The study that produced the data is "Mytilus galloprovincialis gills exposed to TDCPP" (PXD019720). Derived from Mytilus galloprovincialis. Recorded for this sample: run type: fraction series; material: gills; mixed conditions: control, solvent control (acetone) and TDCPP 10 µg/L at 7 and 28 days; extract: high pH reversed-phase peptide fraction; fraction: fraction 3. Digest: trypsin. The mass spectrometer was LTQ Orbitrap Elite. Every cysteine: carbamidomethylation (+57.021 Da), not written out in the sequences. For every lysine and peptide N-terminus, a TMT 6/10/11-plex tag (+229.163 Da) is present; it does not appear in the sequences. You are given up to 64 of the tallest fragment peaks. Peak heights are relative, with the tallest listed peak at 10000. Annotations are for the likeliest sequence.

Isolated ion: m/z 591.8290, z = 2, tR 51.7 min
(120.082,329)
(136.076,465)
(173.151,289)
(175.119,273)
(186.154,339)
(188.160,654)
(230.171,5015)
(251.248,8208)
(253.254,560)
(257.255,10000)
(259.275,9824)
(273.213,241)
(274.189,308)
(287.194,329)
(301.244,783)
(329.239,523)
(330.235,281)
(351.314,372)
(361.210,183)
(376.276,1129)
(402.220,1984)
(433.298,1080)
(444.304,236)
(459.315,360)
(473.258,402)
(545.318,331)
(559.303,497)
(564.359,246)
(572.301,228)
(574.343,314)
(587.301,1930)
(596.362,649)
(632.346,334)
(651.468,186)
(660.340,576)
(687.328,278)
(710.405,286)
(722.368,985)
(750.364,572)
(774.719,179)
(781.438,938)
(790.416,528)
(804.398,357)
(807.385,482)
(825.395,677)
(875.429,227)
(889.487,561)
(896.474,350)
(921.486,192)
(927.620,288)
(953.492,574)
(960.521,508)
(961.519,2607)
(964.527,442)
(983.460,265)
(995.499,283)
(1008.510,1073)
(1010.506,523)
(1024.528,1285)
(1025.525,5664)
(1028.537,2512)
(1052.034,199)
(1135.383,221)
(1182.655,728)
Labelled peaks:
- whole tag, 230.171
- b2, 402.220
- b4, 587.301
- y1, 376.276
- y2, 433.298
- a5, 722.368
- y5, 781.438
- p, 1182.655
- y3, 596.362
- b5, 750.364
- a4, 559.303
- b6, 807.385
- imm. Y, 136.076
- b3, 473.258
- y6, 896.474
- b1, 287.194
- y4, 710.405
Putative peptide: GDANYGK - 90%
Chemical formula: C46[13C]8H85N11[15N]2O16; Calculated mass: 1181.6446 Da; Intensity explained: 24%; Cleavages seen: 6 of 6; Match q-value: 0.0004; Protein's organism: Mytilus galloprovincialis; Precursor neutral mass: 1181.643 Da; Stretches of unproven order: none